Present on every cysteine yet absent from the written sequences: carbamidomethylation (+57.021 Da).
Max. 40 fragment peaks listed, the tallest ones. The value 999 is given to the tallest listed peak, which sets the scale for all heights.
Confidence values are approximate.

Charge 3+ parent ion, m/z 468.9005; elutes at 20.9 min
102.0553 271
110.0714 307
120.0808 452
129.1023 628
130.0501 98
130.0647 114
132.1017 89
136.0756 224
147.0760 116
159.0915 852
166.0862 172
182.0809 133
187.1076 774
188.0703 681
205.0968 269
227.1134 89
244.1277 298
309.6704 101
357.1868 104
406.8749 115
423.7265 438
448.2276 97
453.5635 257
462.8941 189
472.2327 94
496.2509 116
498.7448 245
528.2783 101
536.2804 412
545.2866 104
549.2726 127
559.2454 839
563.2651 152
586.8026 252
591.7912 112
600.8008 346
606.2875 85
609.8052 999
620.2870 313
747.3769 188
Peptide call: RAESDVERKEW
Certainty: confident
Mods: none; Intensity explained: 37%; Neutral mass: 1403.680 Da; Order not fixed by the main ion series: R1-E3, S4-D5
Peak assignments: Imm-E at 102.06, Imm-W at 159.09, y1 at 205.10, y4^2 at 309.67, b3 at 357.19, y6^2 at 423.73, prec-H2O^3 at 462.89, b8^2 at 472.23, b9^2 at 536.28, b5 at 559.25, b10-H2O^2 at 591.79, b10^2 at 600.80, y5 at 747.38

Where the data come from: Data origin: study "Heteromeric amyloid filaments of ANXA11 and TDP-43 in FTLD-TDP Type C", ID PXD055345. Biological source: Homo sapiens. The digest was prepared with chymotrypsin. Spectra were acquired by HCD fragmentation; the instrument was Q Exactive Plus.